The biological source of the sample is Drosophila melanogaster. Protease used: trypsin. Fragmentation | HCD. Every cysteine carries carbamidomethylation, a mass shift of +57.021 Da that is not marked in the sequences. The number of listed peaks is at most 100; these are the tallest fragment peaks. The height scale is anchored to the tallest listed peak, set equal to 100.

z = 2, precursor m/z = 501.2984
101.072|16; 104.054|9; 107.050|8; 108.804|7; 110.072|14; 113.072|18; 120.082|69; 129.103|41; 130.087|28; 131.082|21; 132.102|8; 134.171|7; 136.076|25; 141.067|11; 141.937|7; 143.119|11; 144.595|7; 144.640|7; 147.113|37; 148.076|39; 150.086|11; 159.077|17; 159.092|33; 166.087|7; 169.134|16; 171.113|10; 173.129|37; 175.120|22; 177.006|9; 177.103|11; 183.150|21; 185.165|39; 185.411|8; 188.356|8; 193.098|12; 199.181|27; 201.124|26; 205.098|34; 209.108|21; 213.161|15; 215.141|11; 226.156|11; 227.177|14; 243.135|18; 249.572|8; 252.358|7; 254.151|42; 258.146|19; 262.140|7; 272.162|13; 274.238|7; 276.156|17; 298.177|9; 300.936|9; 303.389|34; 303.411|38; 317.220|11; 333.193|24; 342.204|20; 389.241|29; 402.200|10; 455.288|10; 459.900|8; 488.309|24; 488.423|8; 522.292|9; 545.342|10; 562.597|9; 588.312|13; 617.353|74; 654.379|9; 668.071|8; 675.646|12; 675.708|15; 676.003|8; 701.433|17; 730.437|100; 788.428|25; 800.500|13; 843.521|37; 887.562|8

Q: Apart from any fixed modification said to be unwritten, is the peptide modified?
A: Modifications to report: none.

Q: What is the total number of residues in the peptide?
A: 9 residues in total.

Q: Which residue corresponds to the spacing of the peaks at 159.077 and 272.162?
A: The peaks are 113.085 apart, matching leucine or isoleucine (L/I) with residue mass 113.084.

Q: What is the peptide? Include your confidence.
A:
  GTLLEVLEK 0.99

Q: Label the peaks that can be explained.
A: 147.113 [y1]; 276.156 [y2]; 389.241 [y3]; 488.309 [y4]; 617.353 [y5]; 730.437 [y6]; 843.521 [y7]; 159.077 [b2]; 272.162 [b3]; 129.103 [y1-H2O]; 130.087 [y1-NH3]; 258.146 [y2-H2O]; 141.067 [b2-H2O]; 254.151 [b3-H2O]; 131.082 [a2]; 342.204 [LEV internal]; 455.288 [LLEV internal]

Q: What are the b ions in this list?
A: b2 and b3.

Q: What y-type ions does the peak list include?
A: y1, y2, y3, y4, y5, y6 and y7.

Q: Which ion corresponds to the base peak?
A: The ion at m/z 730.437 is y6, corresponding to the last 6 residues (LEVLEK), charge 1+.

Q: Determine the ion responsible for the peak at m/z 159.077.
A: m/z 159.077 is identified as b2, representing the first 2 residues (GT), charge 1+.